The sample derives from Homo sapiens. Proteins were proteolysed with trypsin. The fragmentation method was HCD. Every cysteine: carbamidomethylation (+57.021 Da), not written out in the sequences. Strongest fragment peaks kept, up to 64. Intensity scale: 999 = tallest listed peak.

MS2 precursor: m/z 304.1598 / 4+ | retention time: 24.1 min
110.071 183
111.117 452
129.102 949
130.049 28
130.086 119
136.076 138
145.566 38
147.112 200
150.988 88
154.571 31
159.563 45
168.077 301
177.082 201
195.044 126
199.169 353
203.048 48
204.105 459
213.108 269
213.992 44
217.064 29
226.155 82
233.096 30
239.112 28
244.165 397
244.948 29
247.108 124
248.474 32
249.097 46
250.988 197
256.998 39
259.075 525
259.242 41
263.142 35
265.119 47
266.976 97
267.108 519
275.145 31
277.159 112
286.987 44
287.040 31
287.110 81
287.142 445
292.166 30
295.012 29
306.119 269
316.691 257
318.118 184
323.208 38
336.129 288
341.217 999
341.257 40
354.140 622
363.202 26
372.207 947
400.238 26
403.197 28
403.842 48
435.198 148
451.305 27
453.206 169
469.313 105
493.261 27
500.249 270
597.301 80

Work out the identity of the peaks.
147.112: y1+ +K | 244.165: y2+ +P | 341.217: y3+ +P | 469.313: y4+ +K | 316.691: y5++ +Y | 267.108: b2+ +HE | 354.140: b3+ +S | 453.206: b4+ +V | 129.102: y1-H2O+ | 130.086: y1-NH3+ | 226.155: y2-H2O+ | 323.208: y3-H2O+ | 372.207: y6-H2O++ | 249.097: b2-H2O+ | 336.129: b3-H2O+ | 435.198: b4-H2O+ | 239.112: a2+ | 292.166: internal YK | 110.071: immonium H | 136.076: immonium Y

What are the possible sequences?
1) HESVEYKPPK	0.99

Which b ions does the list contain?
b2, b3 and b4.

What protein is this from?
Ubiquitin carboxyl-terminal hydrolase 15 (USP15, Q9Y4E8), residues 773 to 782.